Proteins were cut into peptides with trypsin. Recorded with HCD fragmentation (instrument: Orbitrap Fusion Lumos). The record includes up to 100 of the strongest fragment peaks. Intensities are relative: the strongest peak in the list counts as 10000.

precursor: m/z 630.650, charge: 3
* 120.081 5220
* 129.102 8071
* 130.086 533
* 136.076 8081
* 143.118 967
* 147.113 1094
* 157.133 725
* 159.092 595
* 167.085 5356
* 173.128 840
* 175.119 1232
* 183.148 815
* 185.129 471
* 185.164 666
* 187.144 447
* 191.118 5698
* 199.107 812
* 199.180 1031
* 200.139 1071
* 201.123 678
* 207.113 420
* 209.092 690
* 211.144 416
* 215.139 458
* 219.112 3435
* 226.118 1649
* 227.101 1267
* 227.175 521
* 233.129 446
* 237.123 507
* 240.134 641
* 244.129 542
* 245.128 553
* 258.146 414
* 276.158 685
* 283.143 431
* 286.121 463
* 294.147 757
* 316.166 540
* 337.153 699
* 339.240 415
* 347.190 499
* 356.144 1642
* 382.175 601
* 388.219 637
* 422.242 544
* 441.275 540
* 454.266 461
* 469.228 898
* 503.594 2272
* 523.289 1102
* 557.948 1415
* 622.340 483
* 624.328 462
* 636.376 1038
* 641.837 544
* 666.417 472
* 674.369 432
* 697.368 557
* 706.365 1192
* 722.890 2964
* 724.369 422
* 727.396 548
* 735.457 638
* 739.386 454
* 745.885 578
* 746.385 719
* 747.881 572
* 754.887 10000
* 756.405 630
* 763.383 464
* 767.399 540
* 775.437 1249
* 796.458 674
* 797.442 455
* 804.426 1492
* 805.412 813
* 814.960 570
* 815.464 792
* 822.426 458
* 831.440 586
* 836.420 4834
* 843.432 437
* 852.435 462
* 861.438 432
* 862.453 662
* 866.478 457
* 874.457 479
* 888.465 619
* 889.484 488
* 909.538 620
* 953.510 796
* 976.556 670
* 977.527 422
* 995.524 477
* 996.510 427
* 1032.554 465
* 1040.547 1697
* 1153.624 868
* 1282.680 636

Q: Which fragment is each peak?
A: y1 = 147.113; y2 = 294.147; y3 = 422.242; y4 = 523.289; y5 = 636.376; y7 = 866.478; y8 = 953.510; y9 = 1040.547; y10 = 1153.624; y11 = 1282.680; y11++ = 641.837; y12++ = 706.365; y13++ = 754.887; y13+++ = 503.594; y14++ = 836.420; y14+++ = 557.948; b2 = 219.112; b3 = 382.175; y1-H2O = 129.102; y1-NH3 = 130.086; y12-H2O++ = 697.368; y13-CH4SO++ = 722.890; y13-H2O++ = 745.885; y13-NH3++ = 746.385; a2 = 191.118; internal IS-CO = 173.128; internal LT-CO = 187.144; internal PE-CO = 199.107; internal IS = 201.123; internal PE-H2O = 209.092; internal LT = 215.139; internal PE = 227.101; internal PEE = 356.144; internal PEEI = 469.228; Imm-F = 120.081; Imm-Y = 136.076

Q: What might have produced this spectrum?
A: AFYPEEISSMVLTKM(ox)K, 99%